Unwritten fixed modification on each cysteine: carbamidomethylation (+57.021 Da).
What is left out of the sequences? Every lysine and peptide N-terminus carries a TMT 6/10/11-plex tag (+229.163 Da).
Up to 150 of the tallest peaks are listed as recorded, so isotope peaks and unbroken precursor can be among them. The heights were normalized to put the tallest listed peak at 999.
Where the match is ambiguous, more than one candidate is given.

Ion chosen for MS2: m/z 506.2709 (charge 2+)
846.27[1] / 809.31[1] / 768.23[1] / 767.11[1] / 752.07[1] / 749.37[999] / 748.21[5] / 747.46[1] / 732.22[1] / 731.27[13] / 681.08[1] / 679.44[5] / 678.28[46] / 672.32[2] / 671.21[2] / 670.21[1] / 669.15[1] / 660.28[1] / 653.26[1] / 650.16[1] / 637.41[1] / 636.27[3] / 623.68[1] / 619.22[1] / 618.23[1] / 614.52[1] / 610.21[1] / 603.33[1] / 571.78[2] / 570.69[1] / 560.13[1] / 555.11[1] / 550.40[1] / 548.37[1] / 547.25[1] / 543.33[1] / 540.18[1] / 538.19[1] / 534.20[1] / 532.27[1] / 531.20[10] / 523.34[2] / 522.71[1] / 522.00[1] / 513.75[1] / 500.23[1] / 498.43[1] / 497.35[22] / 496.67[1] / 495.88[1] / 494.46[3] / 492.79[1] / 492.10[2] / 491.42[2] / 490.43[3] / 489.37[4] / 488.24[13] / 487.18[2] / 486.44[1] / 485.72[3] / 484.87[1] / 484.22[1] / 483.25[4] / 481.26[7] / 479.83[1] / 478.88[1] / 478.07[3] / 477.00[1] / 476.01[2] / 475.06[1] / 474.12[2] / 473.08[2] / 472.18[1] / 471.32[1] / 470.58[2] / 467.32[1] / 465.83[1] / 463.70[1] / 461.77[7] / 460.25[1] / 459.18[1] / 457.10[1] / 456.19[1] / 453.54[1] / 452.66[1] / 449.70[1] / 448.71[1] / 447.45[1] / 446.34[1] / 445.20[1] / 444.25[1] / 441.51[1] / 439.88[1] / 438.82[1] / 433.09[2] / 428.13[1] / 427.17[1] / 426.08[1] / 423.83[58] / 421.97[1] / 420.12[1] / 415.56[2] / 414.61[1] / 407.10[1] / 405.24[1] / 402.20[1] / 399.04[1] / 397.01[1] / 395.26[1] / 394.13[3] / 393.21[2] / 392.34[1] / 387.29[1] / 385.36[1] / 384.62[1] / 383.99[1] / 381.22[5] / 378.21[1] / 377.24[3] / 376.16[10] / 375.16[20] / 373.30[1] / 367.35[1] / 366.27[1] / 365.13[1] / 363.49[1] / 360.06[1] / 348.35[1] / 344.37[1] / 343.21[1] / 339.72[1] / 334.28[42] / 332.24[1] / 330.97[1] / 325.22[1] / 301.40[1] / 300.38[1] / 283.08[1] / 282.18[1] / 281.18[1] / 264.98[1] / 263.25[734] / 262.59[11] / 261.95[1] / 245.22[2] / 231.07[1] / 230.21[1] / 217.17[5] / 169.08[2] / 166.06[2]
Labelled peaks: 263.25 y2 | 334.28 y3 | 678.28 b4 | 749.37 b5 | 497.35 precursor-H2O 2+ | 679.44 b4 isotope
First choice: TAEFAPF
Match confidence: likely, 75%
Neutral mass: 1010.527 Da

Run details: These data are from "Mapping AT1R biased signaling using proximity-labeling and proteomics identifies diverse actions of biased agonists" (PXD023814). The sample was taken from Homo sapiens. Conditions of this sample: material: cells (streptavidin-enriched proximity-labeled proteins); genotype: doxycycline-inducible AT1R-APEX overexpression; extract: biotin-streptavidin enrichment; method: TMT multiplexed labeling, Orbitrap. The digestion used trypsin. The data were collected using CID fragmentation. Fragment tolerance: 0.5 m/z.